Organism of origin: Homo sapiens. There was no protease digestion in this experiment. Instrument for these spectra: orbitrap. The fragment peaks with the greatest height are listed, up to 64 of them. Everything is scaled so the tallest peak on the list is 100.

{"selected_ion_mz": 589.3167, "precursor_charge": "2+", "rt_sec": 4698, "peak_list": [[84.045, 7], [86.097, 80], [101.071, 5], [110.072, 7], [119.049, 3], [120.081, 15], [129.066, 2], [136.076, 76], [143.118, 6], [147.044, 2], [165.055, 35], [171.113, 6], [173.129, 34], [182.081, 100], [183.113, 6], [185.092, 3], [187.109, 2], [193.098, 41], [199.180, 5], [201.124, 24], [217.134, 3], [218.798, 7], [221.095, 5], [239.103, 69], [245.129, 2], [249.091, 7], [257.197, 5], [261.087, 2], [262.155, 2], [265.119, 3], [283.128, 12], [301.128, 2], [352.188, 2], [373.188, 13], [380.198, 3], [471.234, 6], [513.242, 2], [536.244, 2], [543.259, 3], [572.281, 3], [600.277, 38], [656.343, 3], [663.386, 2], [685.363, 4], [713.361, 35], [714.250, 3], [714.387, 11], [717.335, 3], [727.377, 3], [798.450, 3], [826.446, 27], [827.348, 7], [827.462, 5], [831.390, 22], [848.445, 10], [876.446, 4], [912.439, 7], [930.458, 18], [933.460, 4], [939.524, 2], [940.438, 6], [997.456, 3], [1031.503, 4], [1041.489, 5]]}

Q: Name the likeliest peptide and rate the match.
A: AVYHEILIGY - high

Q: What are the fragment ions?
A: immonium E-H2O = 84.05, immonium L/I = 86.10, immonium H = 110.07, immonium Y = 136.08, a2 = 143.12, b2 = 171.11, y1 = 182.08, y2 = 239.10, internal-YH = 301.13, y3 = 352.19, b4 = 471.23, internal-YHEI = 543.26, a5 = 572.28, b5 = 600.28, a6 = 685.36, b6 = 713.36, a7 = 798.45, b7 = 826.45, b8 = 939.52

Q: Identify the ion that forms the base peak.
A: m/z 182.081 is identified as y1, representing the last residue (Y), charge 1+.